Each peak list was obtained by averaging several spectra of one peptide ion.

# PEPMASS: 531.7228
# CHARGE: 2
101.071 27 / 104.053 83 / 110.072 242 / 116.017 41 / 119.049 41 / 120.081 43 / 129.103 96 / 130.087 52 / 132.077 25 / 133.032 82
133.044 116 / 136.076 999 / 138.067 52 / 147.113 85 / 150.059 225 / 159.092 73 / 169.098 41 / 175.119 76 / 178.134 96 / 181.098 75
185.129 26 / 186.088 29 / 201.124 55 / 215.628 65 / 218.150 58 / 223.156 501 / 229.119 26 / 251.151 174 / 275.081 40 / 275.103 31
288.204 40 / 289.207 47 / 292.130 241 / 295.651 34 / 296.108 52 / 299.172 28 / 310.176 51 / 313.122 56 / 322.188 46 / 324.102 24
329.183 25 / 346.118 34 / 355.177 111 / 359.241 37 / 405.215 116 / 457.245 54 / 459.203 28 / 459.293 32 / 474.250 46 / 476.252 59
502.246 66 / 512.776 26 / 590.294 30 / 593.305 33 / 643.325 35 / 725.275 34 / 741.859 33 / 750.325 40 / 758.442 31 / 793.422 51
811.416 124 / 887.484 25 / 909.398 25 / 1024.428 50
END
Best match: YQLANC(cam)YM
Estimated confidence: high
PTMs: carbamidomethylation on C6
Elemental formula: C46H67N11O14S2
Calculated monoisotopic mass: 1061.4310 Da
Residues the ladder does not order: Y1-Q2
Matched peaks:
101.07  imm. Q
104.05  imm. M
133.04  imm. C(cam)
136.08  imm. Y
150.06  y1
275.10  b2-NH3
292.13  b2
299.17  int. LAN
313.12  y2
346.12  int. ANC(cam)
405.22  b3
459.20  int. LANC(cam)
476.25  b4
590.29  b5
750.33  b6

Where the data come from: The sample was prepared from Escherichia coli. MS/MS fragmentation: HCD.